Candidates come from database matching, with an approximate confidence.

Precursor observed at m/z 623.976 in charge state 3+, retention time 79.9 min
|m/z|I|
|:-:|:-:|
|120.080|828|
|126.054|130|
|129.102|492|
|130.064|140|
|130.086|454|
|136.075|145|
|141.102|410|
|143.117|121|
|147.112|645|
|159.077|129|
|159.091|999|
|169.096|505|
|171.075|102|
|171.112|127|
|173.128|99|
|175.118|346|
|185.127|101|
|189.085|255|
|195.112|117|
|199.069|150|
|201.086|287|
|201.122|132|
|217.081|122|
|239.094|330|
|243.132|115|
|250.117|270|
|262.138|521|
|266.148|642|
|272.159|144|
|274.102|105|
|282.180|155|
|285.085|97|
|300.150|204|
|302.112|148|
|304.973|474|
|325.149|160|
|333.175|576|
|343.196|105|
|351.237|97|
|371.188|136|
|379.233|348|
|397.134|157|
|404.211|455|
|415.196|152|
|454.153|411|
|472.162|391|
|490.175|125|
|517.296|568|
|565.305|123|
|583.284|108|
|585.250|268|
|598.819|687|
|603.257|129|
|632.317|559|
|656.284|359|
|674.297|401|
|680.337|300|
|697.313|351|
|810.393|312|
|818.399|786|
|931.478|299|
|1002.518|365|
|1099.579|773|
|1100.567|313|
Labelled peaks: 147.112 (y1), 262.138 (y2), 333.175 (y3), 404.211 (y4), 517.296 (y5), 632.317 (y6), 818.399 (y7), 931.478 (y8), 1002.518 (y9), 1099.579 (y10), 598.819 (y11^2), 217.081 (b2), 490.175 (b5), 603.257 (b6), 674.297 (b7), 129.102 (y1-H2O), 130.086 (y1-NH3), 199.069 (b2-H2O), 472.162 (b5-H2O), 585.250 (b6-H2O), 656.284 (b7-H2O), 189.085 (a2), 141.102 (internal AP-CO), 143.117 (internal GL-CO), 159.077 (internal TG), 169.096 (internal AP), 171.112 (internal GL), 185.127 (internal LA), 195.112 (internal PP), 266.148 (internal APP), 272.159 (internal TGL), 274.102 (internal DTG), 282.180 (internal LAP), 302.112 (internal WD), 343.196 (internal TGLA), 371.188 (internal DLAA), 379.233 (internal LAPP), 415.196 (internal LWD), 583.284 (internal PALWD), 680.337 (internal PPALWD), 159.091 (Imm-W)
Possible sequences:
1. ESDTGLAPPALWDLAADK	99%
Formula: C83H128N20O29
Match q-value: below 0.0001
Source protein: 26S proteasome regulatory subunit 7 (Psmc2, P46471)
Neutral mass: 1868.906 Da
Order not shown by the fragments: E1-S2, D3-G5

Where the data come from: Sample species: Mus musculus. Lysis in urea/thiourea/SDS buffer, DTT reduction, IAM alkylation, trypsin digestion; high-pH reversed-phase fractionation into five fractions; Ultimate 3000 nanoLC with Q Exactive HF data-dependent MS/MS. Recorded for this sample: material: male germ cells; fraction: fraction 1. Protein digestion was performed with trypsin. Instrument: Q Exactive HF (fragmentation by HCD).